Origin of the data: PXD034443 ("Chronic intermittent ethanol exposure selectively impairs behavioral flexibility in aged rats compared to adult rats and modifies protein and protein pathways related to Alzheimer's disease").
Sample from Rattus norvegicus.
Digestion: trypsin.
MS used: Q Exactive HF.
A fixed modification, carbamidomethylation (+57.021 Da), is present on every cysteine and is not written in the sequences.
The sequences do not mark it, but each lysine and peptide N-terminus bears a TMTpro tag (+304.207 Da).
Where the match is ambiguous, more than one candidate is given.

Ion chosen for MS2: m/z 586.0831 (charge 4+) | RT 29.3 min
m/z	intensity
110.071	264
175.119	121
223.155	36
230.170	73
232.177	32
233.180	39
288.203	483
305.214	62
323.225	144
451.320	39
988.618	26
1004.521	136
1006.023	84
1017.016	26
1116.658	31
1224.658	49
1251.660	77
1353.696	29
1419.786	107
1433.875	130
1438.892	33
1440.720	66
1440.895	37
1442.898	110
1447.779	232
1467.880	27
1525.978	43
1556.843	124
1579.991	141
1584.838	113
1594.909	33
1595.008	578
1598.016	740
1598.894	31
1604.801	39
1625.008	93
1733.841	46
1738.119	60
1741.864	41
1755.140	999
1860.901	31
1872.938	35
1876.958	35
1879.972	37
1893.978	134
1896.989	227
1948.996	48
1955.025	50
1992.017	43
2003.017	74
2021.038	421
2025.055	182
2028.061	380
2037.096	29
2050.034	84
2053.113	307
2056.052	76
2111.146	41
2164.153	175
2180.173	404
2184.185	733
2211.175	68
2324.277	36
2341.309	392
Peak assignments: 175.119 y1 +R; 288.203 y2 +L; 1224.658 y7; 1353.696 y8 +E; 1604.801 y10 +NH; 988.618 b3 +KNH; 2037.096 b9-NH3; 2341.309 parent; 110.071 H immonium; 305.214 cleaved tag
Proposed peptide: KNHEEEMKDLR
Conf.: 0.90
Could also be: none close
Molecular formula: C82[13C]21H172N22[15N]6O30S | Theoretical neutral mass: 2340.3042 Da | Error: -0.4 ppm | Cleavages seen: 5 of 10 | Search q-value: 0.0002 | From protein: Keratin, type I cytoskeletal 10 (KRT10, P13645) | Location: 285-295 | Protein's organism: Homo sapiens | Neutral mass: 2340.303 Da